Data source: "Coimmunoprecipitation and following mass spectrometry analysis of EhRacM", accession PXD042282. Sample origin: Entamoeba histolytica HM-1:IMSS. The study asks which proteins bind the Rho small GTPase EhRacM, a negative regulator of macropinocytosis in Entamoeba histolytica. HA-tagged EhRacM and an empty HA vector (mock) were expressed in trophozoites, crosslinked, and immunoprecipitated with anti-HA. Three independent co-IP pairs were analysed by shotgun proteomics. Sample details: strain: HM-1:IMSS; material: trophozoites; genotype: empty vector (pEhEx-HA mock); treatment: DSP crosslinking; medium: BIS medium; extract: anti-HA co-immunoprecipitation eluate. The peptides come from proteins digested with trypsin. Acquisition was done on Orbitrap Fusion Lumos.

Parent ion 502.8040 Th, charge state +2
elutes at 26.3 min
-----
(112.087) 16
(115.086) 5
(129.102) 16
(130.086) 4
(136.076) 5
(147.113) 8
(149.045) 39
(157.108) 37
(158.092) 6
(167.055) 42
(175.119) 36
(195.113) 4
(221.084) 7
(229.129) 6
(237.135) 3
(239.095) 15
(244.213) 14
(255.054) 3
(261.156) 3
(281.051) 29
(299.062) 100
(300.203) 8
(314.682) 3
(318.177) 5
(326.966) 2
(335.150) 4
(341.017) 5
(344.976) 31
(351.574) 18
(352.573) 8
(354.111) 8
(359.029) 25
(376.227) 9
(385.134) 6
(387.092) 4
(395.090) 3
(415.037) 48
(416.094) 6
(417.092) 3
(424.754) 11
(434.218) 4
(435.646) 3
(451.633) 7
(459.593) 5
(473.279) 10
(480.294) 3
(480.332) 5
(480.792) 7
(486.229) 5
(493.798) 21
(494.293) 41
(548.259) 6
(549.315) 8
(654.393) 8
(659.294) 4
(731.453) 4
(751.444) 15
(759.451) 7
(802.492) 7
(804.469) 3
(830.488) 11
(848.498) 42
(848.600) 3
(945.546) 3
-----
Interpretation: RPPPTPIAR
Conf.: confident
Alternatives: none in contention
PTMs: none | Molecular formula: C45H77N15O11 | Bonds covered: 6 of 8 | From protein: WH2 domain-containing protein (EHI_016130, C4MAN6) | Position in protein: 337-345 | Observed mass: 1003.593 Da | Order taken from the database: P4-T5, P6-I7
Fragment annotation: y1 (175.119) | y6 (654.393) | y7 (751.444) | y7^2 (376.227) | y8 (848.498) | y8^2 (424.754) | b5 (549.315) | b7 (759.451) | b8 (830.488) | y1-H2O (157.108) | y1-NH3 (158.092) | y2-NH3 (229.129) | b2-NH3 (237.135) | b6-H2O^2 (314.682) | a7 (731.453) | a8 (802.492) | p-H2O^2 (493.798) | p-NH3^2 (494.293) | imm R-NH3 (112.087)